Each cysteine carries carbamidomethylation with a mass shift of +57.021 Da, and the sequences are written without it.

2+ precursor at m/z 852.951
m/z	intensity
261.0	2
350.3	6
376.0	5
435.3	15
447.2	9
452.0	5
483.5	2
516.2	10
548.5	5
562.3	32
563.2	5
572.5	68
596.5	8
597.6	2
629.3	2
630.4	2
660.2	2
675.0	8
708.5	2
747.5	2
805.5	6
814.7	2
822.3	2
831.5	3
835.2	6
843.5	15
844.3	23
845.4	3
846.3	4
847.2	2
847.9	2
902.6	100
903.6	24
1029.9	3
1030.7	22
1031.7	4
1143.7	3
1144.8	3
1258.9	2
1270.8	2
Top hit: [-17.0265]-QTYADIKPGSIIPYR, secure
Mods: cyclisation to pyroglutamate on the N-terminus | Molecular formula: C79H121N19O23 | Calculated mass: 1703.8883 Da | Share of listed intensity explained: 79% | Measured neutral mass: 1703.887 Da | Order not shown by the fragments: Q1-A4, G9-I11, P13-R15
Identified fragments:
y3 435.3
b4 447.2
y8^2 452.0
y9^2 516.2
y4 548.5
b5 562.3
b5 iso1 563.2
y10^2 572.5
y7 805.5
prec-H2O^2 844.3
y8 902.6
y8 iso1 903.6
y9 1030.7
y9 iso1 1031.7
y10 1143.7

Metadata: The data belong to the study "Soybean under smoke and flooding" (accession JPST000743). Sample details: organism: Glycine max. Proteolytic enzyme: trypsin. The spectra were recorded on LTQ Orbitrap. Expect fragment mass errors of up to 0.5 m/z.